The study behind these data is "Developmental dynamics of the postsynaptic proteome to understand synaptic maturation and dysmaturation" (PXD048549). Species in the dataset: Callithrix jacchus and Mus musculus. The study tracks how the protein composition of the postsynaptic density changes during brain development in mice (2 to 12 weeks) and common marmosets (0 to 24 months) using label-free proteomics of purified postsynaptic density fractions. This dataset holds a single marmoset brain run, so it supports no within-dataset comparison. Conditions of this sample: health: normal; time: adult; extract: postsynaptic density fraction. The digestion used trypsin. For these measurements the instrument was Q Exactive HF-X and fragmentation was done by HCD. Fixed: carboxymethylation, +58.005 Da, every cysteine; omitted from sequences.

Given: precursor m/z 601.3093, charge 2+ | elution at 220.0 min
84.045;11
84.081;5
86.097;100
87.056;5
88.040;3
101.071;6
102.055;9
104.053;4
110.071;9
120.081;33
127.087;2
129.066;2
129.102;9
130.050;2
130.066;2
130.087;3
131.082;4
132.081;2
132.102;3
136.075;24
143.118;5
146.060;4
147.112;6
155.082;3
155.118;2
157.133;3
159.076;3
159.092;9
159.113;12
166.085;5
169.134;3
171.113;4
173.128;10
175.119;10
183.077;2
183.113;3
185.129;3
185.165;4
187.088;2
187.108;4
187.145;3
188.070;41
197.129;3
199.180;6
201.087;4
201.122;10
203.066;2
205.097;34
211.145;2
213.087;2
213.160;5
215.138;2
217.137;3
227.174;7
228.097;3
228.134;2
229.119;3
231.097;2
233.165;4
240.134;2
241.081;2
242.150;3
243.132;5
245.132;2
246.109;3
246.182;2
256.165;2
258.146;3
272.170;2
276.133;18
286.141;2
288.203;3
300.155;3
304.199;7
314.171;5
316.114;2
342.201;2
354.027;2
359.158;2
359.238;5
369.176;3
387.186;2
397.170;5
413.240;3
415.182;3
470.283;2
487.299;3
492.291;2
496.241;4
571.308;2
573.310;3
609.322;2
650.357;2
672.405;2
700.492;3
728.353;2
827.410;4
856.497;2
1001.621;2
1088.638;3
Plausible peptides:
* EEGVVLEAVAW: near certain
Modified residues: none
Chemical formula: C55H84N12O18
Calculated monoisotopic mass: 1200.6027 Da
Mass error: +1.2 ppm
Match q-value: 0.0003
Precursor neutral mass: 1200.604 Da
Specificity: one end was not made by the enzyme
Order not shown by the fragments: E1-G3, V5-A8
Annotated peaks: {"E-H2O immonium": 84.045, "L/I immonium": 86.097, "a1": 102.055, "W immonium": 159.092, "y1": 205.097, "a2": 231.097, "b2-H2O": 241.081, "internal AVA": 242.150, "internal GVV": 256.165, "y2": 276.133, "internal EGV": 286.141, "internal EAV": 300.155, "internal LEA": 314.171, "b3": 316.114, "internal VLE": 342.201, "a4": 387.186, "b4-H2O": 397.170, "internal VLEA": 413.240, "b4": 415.182, "b5-H2O": 496.241, "b6-H2O": 609.322, "b8": 827.410}